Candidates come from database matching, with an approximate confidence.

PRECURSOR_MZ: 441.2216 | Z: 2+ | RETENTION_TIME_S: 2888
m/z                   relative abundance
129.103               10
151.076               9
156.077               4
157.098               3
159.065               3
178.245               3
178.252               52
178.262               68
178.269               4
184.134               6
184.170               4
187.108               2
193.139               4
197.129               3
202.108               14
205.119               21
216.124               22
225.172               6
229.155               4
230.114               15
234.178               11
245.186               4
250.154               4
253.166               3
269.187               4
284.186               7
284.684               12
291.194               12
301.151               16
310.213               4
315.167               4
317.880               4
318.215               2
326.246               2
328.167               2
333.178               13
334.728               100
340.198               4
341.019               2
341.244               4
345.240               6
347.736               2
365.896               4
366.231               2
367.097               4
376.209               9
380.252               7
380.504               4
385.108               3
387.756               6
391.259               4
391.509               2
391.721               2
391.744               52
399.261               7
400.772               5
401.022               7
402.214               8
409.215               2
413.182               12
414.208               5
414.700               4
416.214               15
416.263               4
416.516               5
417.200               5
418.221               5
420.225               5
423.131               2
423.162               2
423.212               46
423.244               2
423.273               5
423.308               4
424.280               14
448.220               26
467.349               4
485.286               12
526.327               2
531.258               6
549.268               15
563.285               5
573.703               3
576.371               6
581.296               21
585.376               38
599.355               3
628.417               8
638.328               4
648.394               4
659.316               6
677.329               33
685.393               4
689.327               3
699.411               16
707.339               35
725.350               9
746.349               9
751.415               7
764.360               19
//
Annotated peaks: 205.119 [y2 +SV], 333.178 [y3 +Q], 581.296 [y5 +FT], 725.350 [y7 +GS], 157.098 [b2 +GV], 301.151 [b4 +GS], 448.220 [b5 +F], 549.268 [b6 +T], 677.329 [b7 +Q], 764.360 [b8 +S], 187.108 [y2-H2O], 315.167 [y3-H2O], 416.214 [y4-H2O], 417.200 [y4-NH3], 563.285 [y5-H2O], 707.339 [y7-H2O], 531.258 [b6-H2O], 659.316 [b7-H2O], 746.349 [b8-H2O], 129.103 [a2], 420.225 [a5]
Top hit: GVGSFTQSV
Certainty: 99%
Calculated monoisotopic mass: 880.4290 Da
Precursor error: -0.5 ppm
Share of listed intensity explained: 27%
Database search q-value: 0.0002
From protein: NFX1-type zinc finger-containing protein 1 (ZNFX1, Q9P2E3)
Observed mass: 880.429 Da
Order taken from the database: G1-V2, G3-S4

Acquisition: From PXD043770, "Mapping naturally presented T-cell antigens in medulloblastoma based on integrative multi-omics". The sample derives from Homo sapiens. Sample details: material: brain tumor tissue; clinical group: medulloblastoma; extract: HLA class I immunoprecipitation (W6/32). Peptides analyzed as is, no protease digest. Spectra were acquired by CID fragmentation; the instrument was Orbitrap Fusion Lumos.